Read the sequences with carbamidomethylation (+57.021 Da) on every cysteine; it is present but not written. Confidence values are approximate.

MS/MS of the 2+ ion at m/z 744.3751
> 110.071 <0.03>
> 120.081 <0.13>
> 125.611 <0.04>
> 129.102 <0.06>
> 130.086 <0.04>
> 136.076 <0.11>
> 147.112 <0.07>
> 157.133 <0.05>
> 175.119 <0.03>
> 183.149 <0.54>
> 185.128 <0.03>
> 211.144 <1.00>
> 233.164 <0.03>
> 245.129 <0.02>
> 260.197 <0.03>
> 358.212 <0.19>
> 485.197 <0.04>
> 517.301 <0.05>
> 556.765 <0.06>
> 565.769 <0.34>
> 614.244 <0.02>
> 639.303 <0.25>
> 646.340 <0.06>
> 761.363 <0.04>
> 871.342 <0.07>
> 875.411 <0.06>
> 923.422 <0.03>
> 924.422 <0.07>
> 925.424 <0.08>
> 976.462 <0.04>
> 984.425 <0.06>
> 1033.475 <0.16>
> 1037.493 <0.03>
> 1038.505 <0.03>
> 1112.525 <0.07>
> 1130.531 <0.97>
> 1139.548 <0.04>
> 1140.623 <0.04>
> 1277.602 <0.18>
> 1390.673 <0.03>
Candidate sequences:
1) PLFPGTNDEEQLK, probability 99%
PTMs: none
Formula: C66H102N16O23
Theoretical neutral mass: 1486.7304 Da
Error: +3.5 ppm
Share of listed intensity explained: 85%
Bonds covered: 11 of 12
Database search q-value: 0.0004
Order not shown by the fragments: E10-Q11
Interpreted peaks: y1 at 147.112; y2 at 260.197; y4 at 517.301; y5 at 646.340; y6 at 761.363; y7 at 875.411; y8 at 976.462; y9 at 1033.475; y10 at 1130.531; y10++ at 565.769; y11 at 1277.602; y11++ at 639.303; y12 at 1390.673; b2 at 211.144; b3 at 358.212; y1-H2O at 129.102; y1-NH3 at 130.086; y10-H2O at 1112.525; y10-H2O++ at 556.765; a2 at 183.149; internal-FP at 245.129; internal-PGTND at 485.197; internal-PGTNDE at 614.244; immonium F at 120.081

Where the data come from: Protein digestion was performed with trypsin. These are HCD spectra.